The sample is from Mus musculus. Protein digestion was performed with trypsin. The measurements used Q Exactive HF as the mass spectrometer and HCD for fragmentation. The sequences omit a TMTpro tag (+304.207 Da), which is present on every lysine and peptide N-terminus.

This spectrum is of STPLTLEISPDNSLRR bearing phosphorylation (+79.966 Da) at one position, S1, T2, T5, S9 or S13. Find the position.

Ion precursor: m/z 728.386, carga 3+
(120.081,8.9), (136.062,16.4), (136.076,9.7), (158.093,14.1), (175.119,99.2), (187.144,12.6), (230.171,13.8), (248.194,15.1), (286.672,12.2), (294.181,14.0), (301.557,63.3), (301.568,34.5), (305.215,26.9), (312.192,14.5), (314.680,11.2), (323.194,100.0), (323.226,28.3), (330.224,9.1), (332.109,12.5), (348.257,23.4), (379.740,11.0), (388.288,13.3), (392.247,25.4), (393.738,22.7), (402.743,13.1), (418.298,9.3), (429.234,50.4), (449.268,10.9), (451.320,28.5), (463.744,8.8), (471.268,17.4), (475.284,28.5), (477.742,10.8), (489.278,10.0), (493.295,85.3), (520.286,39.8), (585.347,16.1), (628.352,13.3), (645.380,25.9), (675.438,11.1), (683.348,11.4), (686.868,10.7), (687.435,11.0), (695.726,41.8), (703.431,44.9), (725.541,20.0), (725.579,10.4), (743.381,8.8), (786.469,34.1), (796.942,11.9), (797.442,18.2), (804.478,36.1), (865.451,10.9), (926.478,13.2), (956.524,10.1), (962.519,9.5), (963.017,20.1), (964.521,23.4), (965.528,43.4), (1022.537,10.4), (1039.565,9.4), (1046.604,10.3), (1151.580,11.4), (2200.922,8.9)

b5 at 804.478 and b7 at 1046.604 will fit S9 but will not fit T5. The evidence from y5++ at 323.194, y7++ at 429.234 and y5 at 645.380 fits S9 and not S13. Localization to S9 is in line with b2 at 493.295, b4 at 703.431 and b5 at 804.478; localization to T2 is not. The modification is placed on S9, which gives STPLTLEIS[+79.9663]PDNSLRR.

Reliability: 99%
Fragment assignments:
| m/z | ion |
|---|---|
| 323.19 | y5++ |
| 175.12 | y1 |
| 493.30 | b2 |
| 429.23 | y7++ |
| 703.43 | b4 |
| 695.73 | precursor-H3PO4+++ |
| 520.29 | y9-H3PO4++ |
| 804.48 | b5 |
| 786.47 | b5-H2O |
| 475.28 | b2-H2O |
| 305.22 | whole tag |
| 645.38 | y5 |
| 392.25 | b1 |
| 797.44 | y14-H3PO4++ M+1 |
| 471.27 | internal NSLR |
| 312.19 | internal TPL |
| 158.09 | y1-NH3 |
| 294.18 | internal TPL-H2O |
| 628.35 | y5-NH3 |
| 926.48 | y8-H3PO4 |
| 796.94 | y14-H3PO4++ |
| 683.35 | internal PDNSLR |
| 314.68 | y5-NH3++ |
| 675.44 | a4 |
| 1046.60 | b7 |
| 1039.57 | y9-H3PO4 |
| 743.38 | y6-NH3 |
| 463.74 | y8-H3PO4++ |